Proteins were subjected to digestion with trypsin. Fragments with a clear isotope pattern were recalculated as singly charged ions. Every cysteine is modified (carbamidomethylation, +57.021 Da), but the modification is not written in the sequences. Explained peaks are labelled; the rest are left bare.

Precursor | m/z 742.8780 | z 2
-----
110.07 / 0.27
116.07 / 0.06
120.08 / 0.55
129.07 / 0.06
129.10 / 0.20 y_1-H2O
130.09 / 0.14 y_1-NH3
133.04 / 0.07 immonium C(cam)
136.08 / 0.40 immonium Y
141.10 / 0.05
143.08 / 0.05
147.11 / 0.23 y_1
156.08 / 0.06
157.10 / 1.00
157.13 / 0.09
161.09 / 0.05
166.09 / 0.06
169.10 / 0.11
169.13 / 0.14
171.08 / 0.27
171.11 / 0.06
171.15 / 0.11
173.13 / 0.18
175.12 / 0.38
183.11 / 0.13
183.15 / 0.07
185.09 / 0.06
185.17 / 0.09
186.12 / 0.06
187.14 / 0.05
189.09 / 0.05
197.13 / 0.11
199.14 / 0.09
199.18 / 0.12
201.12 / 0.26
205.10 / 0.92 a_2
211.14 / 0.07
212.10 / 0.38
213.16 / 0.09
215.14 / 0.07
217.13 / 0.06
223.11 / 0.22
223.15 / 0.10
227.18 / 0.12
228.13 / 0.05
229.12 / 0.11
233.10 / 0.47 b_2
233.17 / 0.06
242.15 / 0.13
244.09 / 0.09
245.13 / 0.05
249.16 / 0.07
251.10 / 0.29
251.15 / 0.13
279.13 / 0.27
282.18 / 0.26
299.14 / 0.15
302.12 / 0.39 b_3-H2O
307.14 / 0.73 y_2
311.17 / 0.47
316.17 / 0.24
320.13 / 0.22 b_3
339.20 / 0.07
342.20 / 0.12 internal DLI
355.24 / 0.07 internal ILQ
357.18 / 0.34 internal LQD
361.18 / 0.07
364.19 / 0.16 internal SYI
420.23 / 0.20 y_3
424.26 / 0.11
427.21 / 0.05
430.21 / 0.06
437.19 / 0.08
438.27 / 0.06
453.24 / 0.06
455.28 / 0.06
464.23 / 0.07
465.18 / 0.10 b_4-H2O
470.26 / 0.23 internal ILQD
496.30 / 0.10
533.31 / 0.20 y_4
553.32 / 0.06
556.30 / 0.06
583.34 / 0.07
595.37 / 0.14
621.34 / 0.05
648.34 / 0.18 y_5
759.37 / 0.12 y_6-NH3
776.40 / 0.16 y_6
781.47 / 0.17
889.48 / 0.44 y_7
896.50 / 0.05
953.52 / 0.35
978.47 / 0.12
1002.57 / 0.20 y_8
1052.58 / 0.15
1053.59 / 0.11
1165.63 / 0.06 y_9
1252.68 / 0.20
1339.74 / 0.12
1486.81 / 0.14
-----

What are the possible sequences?
TMSYILQDLICK
Est. probability: 99%

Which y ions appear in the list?
y1, y2, y3, y4, y5, y6, y7, y8 and y9.

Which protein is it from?
DNA polymerase epsilon catalytic subunit (LOC118275632, A0A9R0DDN0, Spodoptera frugiperda), residues 2158 to 2169 (not unique: other genes encoding it, 1).

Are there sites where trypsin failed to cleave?
No, none.